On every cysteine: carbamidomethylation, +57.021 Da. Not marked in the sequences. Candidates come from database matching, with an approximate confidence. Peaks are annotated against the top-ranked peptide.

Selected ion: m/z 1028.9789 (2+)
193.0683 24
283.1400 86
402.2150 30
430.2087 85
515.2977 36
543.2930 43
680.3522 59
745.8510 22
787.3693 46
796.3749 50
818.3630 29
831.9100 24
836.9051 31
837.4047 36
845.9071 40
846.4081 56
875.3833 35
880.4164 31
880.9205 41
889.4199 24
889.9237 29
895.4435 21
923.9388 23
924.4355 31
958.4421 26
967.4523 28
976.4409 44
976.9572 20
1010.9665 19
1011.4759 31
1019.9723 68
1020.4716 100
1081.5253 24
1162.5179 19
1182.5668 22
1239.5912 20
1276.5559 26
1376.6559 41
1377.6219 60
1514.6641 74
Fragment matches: 283.1400 = b3, 402.2150 = a4, 430.2087 = b4, 515.2977 = a5, 543.2930 = b5, 680.3522 = b6, 745.8510 = b14 2+, 787.3693 = b15-H2O 2+, 796.3749 = b15 2+, 818.3630 = y9, 836.9051 = b16-H2O 2+, 837.4047 = b16-H2O 2+ M+1, 845.9071 = b16 2+, 846.4081 = b16 2+ M+1, 875.3833 = y10, 880.4164 = b17-H2O 2+, 880.9205 = b17-NH3 2+, 889.4199 = b17 2+, 889.9237 = b17 2+ M+1, 895.4435 = b8, 923.9388 = b18-H2O 2+, 924.4355 = b18-NH3 2+, 967.4523 = b19-H2O 2+, 976.4409 = y11, 1019.9723 = prec-H2O 2+, 1020.4716 = prec-NH3 2+, 1081.5253 = b9, 1162.5179 = y12, 1182.5668 = b10, 1239.5912 = b11, 1276.5559 = y13, 1376.6559 = b12, 1514.6641 = y15
Best hit: PGQFIHTNWTGHGGTVSSSS - almost certain, 99%
Formula: C89H129N27O30
Mass error: +1.6 ppm
Bond coverage: 14 of 19
Protein: 6-phosphogluconate dehydrogenase, decarboxylating (PGD, P52209)
Position in protein: 461-480

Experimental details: Source species: Homo sapiens. The sample: material: saliva; clinical group: healthy; fraction: 4. Fragmentation = HCD.